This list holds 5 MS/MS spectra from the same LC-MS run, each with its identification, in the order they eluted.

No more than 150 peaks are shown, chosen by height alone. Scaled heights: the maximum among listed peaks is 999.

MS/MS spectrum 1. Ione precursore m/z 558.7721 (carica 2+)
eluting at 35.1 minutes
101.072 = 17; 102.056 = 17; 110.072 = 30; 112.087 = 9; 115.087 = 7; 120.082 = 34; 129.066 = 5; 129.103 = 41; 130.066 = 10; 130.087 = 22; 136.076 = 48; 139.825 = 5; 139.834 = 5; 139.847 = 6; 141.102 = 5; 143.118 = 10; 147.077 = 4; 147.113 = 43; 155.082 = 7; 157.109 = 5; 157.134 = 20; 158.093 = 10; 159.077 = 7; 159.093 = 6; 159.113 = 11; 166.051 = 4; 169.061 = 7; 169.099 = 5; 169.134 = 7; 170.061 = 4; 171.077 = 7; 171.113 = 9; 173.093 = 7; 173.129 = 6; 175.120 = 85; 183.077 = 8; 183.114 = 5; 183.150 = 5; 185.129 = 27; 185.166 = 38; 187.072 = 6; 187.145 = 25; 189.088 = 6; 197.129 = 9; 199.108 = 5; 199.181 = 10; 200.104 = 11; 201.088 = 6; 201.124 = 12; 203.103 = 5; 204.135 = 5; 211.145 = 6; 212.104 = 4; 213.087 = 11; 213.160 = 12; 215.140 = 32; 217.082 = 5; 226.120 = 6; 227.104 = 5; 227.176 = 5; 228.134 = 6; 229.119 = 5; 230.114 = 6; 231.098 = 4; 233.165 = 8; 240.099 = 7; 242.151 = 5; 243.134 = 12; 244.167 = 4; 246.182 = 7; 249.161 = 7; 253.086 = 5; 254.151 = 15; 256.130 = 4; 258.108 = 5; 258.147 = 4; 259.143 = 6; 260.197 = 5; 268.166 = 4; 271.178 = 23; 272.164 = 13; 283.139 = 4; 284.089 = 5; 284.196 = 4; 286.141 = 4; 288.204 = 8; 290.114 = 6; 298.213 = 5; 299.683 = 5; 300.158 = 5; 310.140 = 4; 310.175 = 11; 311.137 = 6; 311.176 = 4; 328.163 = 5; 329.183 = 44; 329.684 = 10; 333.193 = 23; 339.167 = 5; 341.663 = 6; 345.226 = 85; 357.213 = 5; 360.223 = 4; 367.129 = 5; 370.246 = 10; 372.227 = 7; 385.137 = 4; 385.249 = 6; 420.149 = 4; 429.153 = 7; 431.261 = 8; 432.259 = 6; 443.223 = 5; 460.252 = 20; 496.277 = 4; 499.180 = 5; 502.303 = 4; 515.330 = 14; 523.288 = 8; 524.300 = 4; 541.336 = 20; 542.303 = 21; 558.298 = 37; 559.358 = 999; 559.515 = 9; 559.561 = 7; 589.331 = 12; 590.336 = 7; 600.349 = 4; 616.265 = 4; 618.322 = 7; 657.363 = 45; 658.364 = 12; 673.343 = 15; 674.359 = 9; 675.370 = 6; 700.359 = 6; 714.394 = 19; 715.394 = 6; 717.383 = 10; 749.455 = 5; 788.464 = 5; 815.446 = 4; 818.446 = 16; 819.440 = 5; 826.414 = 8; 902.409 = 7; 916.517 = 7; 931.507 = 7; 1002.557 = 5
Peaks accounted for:
147.113: y1 +K
333.193: y2 +W
432.259: y3 +V
600.349: y5 +PA
657.363: y6 +G
329.183: y6++
714.394: y7 +G
815.446: y8 +T
187.072: b2 +EG
129.103: y1-H2O
130.087: y1-NH3
169.061: b2-H2O
284.089: b3-H2O
385.137: b4-H2O
499.180: b6-H2O
102.056: a1
159.077: a2
159.093: immonium W
329.684: y6++ isotope
658.364: y6 isotope
715.394: y7 isotope
ID: EGDTGGPAVWK 0.99
Mass error: +4.4 ppm
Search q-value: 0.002
Neutral mass: 1115.530 Da

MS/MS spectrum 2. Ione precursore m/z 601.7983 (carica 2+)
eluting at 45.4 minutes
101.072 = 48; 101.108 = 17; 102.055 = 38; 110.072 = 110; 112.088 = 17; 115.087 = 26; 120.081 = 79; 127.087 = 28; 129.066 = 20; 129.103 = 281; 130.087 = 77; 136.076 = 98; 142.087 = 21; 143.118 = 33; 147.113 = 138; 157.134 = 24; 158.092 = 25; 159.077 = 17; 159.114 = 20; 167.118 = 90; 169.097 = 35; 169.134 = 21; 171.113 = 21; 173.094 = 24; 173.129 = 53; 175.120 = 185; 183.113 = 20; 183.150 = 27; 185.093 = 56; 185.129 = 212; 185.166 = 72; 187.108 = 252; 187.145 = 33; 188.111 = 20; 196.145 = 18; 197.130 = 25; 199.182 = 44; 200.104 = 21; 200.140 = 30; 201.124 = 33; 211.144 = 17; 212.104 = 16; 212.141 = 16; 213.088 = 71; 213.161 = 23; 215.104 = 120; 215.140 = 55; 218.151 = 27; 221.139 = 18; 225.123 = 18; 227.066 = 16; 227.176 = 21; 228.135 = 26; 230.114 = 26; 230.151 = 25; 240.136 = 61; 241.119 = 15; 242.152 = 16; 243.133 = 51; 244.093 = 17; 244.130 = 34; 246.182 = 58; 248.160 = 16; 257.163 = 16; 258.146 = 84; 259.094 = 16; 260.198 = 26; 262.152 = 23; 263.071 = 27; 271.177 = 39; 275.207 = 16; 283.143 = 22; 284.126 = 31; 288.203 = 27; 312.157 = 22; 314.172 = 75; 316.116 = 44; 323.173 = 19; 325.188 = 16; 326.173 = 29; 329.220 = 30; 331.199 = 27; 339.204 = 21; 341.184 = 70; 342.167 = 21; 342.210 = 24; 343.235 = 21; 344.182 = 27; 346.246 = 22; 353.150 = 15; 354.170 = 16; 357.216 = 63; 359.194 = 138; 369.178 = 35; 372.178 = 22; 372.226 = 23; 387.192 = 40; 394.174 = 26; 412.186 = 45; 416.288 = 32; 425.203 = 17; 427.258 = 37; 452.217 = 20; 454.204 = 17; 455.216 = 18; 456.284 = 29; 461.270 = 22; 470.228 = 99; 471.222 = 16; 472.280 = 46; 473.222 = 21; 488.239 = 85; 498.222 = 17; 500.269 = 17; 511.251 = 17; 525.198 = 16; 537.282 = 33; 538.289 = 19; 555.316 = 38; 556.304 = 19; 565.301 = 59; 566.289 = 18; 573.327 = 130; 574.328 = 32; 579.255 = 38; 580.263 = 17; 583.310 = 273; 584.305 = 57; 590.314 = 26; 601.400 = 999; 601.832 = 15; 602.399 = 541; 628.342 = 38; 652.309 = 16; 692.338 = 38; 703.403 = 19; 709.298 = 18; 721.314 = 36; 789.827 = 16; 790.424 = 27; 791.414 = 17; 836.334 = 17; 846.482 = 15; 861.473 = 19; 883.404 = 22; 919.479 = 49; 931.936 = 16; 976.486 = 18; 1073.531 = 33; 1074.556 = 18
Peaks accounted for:
175.120: y1 +R
579.255: y4 +QEM[Oxidation]
692.338: y5 +L
791.414: y6 +V
919.479: y7 +Q
284.126: b3 +[Gln->pyro-Glu]-QAT
412.186: b4 +Q
511.251: b5 +V
158.092: y1-NH3
628.342: y5-CH4SO
1073.531: y9-H2O
537.282: y9-H2O++
394.174: b4-H2O
101.072: immonium Q
102.055: immonium E
112.088: immonium R-NH3
580.263: y4 isotope
ID: [Gln->pyro-Glu]-QATQVLQEM[Oxidation]R 0.90
Mass error: +4.9 ppm
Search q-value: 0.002
Neutral mass: 1201.582 Da

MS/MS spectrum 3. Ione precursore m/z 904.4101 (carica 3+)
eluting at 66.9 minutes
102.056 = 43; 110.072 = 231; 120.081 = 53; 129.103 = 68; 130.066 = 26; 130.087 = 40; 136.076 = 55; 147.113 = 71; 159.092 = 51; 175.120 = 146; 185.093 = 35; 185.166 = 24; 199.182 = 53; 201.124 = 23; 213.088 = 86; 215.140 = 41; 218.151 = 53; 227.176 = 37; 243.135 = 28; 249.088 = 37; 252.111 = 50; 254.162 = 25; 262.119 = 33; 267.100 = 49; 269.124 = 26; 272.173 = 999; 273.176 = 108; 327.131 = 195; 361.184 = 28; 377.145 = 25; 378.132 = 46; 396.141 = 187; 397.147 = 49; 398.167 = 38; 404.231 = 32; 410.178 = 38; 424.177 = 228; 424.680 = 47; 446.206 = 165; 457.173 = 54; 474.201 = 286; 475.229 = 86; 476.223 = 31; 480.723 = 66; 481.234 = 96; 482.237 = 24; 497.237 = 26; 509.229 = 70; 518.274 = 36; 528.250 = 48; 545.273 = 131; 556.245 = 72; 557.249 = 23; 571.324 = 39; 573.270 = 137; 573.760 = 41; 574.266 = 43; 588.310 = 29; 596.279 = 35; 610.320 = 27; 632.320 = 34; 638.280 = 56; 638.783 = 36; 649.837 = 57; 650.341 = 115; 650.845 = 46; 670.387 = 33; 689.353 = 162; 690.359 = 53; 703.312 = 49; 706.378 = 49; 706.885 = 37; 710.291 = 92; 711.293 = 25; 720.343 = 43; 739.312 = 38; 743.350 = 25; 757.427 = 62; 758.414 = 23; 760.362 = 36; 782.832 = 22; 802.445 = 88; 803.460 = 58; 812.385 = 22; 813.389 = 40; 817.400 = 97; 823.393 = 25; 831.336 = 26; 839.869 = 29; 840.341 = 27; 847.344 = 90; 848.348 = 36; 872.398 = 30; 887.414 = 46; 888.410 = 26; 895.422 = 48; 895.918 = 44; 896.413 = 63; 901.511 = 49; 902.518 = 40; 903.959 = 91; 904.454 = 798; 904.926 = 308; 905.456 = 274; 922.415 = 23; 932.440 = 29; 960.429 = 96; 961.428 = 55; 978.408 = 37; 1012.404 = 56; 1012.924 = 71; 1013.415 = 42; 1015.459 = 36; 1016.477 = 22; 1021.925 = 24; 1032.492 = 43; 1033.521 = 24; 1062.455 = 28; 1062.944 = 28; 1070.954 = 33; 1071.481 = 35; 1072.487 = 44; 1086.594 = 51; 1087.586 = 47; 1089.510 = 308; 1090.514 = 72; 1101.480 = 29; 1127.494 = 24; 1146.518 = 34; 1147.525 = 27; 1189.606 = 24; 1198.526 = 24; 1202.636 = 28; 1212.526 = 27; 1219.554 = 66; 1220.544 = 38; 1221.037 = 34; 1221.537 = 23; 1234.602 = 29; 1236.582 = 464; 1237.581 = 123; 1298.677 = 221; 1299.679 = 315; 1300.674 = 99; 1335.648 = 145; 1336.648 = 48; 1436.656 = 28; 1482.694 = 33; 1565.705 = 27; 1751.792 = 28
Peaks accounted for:
175.120: y1 +R
272.173: y2 +P
571.324: y5 +IAD
670.387: y6 +V
757.427: y7 +S
1033.521: y9 +EF
1234.602: y11 +SN
1436.656: y13 +SD
1565.705: y14 +E
1751.792: y15 +W
252.111: b2 +HN
710.291: b6
847.344: b7 +H
424.177: b7++
960.429: b8 +I
480.723: b8++
1146.518: b9 +W
573.760: b9++
638.280: b10++ +E
739.312: b12++ +SD
782.832: b13++ +S
1070.954: b18++
1127.494: b19++ +I
254.162: y2-H2O
831.336: b14-NH3++
1012.404: b17-H2O++
1012.924: b17-NH3++
932.440: a8
102.056: immonium E
110.072: immonium H
120.081: immonium F
159.092: immonium W
273.176: y2 isotope
424.680: b7++ isotope
574.266: b9++ isotope
638.783: b10++ isotope
711.293: b6 isotope
848.348: b7 isotope
961.428: b8 isotope
1147.525: b9 isotope
ID: HNNDTQHIWESDSNEFSVIADPR 0.99
Mass error: +2.8 ppm
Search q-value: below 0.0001
Neutral mass: 2710.208 Da

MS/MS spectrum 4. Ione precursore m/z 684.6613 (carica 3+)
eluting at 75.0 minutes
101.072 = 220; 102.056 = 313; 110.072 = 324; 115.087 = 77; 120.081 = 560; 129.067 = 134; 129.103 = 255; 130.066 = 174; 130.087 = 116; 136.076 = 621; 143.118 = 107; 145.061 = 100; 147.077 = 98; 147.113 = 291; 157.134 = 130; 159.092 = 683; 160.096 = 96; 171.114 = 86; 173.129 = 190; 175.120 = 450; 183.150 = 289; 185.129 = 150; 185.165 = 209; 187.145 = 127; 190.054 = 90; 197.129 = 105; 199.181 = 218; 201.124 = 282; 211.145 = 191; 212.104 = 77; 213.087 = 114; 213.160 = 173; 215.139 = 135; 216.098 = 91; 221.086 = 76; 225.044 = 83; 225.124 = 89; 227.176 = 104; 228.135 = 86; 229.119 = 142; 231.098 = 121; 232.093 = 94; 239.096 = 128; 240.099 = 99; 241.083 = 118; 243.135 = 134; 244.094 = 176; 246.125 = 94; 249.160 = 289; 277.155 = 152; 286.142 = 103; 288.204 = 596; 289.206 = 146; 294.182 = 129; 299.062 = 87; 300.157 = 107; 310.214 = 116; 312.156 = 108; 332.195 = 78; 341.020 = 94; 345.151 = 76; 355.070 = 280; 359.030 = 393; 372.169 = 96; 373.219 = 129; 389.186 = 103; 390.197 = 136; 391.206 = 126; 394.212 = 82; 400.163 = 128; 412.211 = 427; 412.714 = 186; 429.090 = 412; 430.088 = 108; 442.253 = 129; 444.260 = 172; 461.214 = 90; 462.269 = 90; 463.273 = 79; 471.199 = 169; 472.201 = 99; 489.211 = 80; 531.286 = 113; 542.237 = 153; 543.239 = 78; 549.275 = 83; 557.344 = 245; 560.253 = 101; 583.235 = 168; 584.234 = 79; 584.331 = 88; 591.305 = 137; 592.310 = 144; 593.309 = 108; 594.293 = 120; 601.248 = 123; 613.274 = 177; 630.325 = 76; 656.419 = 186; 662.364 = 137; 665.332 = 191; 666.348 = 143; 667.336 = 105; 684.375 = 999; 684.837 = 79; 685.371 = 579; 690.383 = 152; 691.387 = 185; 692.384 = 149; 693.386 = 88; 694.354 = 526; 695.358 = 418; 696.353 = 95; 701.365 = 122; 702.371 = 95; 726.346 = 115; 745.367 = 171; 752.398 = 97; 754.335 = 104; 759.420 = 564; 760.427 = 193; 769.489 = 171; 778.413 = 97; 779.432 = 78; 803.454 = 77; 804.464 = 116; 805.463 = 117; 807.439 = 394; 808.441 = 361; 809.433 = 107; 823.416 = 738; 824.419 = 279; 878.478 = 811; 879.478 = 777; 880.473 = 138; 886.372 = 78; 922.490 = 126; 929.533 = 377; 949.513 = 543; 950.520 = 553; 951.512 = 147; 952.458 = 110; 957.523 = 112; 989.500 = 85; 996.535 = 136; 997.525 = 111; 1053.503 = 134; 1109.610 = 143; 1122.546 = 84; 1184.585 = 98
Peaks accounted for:
175.120: y1 +R
613.274: y4 +YM[Oxidation]Q
823.416: y6 +PL
412.211: y6++
952.458: y7 +E
1053.503: y8 +T
601.248: b5
886.372: b8 +GID
549.275: y4-CH4SO
662.364: y5-CH4SO
759.420: y6-CH4SO
241.083: b2-H2O
583.235: b5-H2O
102.056: a1
231.098: a2
101.072: immonium Q
136.076: immonium Y
412.714: y6++ isotope
584.234: b5-H2O isotope
760.427: y6-CH4SO isotope
824.419: y6 isotope
ID: EEENVGIDITEPLYM[Oxidation]QR 0.90
Mass error: +5.0 ppm
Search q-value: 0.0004
Neutral mass: 2050.962 Da
Likely interfering peptide: SGSWAAIYQDIR [z=2] - b2 145.061, b3 232.093, y2 288.204, b5 489.211, y4 531.286, y5 694.354, y6 807.439, y7 878.478, y8 949.513

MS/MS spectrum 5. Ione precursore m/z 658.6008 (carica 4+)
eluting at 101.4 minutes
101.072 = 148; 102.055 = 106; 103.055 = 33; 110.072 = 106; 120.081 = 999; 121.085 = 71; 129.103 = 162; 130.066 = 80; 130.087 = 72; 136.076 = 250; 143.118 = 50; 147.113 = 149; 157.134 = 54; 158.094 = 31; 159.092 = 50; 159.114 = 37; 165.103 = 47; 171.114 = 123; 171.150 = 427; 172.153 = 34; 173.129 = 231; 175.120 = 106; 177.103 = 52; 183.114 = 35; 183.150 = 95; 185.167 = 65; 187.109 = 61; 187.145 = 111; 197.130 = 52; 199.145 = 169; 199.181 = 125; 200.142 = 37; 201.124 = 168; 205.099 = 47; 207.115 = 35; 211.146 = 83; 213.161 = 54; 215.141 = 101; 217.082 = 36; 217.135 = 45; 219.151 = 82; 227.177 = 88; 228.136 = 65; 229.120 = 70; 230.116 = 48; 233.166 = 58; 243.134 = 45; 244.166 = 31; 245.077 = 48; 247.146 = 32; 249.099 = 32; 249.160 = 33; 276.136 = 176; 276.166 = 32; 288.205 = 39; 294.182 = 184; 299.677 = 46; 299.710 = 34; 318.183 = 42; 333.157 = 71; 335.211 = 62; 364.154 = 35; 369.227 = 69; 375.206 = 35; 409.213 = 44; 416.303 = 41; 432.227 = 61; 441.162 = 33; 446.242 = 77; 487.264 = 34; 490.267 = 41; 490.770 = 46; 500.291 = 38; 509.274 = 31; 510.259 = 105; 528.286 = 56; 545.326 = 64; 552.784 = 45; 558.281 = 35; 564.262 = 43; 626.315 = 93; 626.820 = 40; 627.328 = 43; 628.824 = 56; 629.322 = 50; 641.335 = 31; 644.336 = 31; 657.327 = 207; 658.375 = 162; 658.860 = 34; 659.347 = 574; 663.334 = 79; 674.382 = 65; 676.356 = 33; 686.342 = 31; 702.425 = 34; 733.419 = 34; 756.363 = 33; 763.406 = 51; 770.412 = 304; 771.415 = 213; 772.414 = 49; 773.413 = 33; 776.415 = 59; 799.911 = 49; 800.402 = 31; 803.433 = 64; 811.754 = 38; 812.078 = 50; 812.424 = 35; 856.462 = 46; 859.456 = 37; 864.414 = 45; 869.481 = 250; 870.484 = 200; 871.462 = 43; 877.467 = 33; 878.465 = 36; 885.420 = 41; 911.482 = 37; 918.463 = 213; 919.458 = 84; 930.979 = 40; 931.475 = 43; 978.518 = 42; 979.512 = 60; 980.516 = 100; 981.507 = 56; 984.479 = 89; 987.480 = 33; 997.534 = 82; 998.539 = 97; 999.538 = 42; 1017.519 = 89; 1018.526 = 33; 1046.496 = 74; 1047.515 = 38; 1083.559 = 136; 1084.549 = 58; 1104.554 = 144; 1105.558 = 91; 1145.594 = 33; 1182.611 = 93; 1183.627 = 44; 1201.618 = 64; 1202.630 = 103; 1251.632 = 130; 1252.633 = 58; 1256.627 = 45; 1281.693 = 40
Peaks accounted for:
147.113: y1 +K
416.303: y3 +LR
674.382: y5 +EE
803.433: y6 +E
918.463: y7 +D
1017.519: y8 +V
509.274: y8++
1104.554: y9 +S
552.784: y9++
1251.632: y10 +F
626.315: y10++
856.462: y14++
811.754: y20+++
199.145: b2 +VV
1083.559: b9
1182.611: b10 +V
1281.693: b11 +V
979.512: b17++
129.103: y1-H2O
130.087: y1-NH3
200.142: y3-NH3++
171.150: a2
102.055: immonium E
110.072: immonium H
120.081: immonium F
136.076: immonium Y
121.085: immonium F isotope
172.153: a2 isotope
626.820: y10++ isotope
627.328: y10++ 2nd isotope
919.458: y7 isotope
1018.526: y8 isotope
1105.558: y9 isotope
1252.633: y10 isotope
ID: VVEDLINHYVVVFSVDEEELRK 0.99
Mass error: +5.7 ppm
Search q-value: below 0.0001
Neutral mass: 2630.374 Da

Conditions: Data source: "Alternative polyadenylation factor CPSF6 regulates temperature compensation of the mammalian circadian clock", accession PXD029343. Taxonomy: Homo sapiens. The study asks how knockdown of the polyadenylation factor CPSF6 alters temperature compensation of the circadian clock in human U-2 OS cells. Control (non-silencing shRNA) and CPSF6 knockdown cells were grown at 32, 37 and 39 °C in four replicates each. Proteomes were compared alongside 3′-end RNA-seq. Peptides were produced with trypsin as the protease. Note that the data were acquired on Q Exactive HF with HCD fragmentation.